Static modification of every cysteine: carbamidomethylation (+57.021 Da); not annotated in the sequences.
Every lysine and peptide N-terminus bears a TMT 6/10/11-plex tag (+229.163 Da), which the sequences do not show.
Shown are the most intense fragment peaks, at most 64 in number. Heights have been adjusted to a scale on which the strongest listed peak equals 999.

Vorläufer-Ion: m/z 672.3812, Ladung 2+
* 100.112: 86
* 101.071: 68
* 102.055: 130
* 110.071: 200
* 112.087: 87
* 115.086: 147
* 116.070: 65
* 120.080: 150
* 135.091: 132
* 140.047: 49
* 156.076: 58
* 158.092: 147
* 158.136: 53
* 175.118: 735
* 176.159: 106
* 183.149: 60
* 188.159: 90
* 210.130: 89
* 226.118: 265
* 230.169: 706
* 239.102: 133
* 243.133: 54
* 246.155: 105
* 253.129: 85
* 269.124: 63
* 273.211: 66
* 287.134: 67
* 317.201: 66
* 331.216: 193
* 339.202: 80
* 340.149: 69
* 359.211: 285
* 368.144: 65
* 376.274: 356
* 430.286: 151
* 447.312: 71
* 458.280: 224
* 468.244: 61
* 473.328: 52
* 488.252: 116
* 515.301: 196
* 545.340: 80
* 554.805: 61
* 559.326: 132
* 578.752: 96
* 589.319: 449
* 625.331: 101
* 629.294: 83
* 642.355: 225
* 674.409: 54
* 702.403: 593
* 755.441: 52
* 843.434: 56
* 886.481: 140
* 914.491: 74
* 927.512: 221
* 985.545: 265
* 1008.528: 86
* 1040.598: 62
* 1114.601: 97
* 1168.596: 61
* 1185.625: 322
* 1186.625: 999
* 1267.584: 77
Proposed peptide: EVMLPQIER, very high, 99%
Mods: only the fixed ones; Elemental formula: C56[13C]4H103N14[15N]O17S; Error: -0.2 ppm; Share of listed intensity explained: 49%; Neutral mass: 1342.748 Da; Order taken from the database: P5-Q6
Fragment assignments:
mz,ion
175.118,y1+
642.355,y5+
755.441,y6+
886.481,y7+
985.545,y8+
359.211,b1+
458.280,b2+
589.319,b3+
702.403,b4+
927.512,b6+
1040.598,b7+
158.092,y1-NH3+
287.134,y2-NH3+
625.331,y5-NH3+
331.216,a1+
430.286,a2+
674.409,a4+
339.202,internal LPQ
468.244,internal PQIE
101.071,imm Q
102.055,imm E
112.087,imm R-NH3
230.169,intact tag

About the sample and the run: Sample species: Nematostella vectensis. The protein sample was treated with trypsin for digestion. Data were collected on Q Exactive.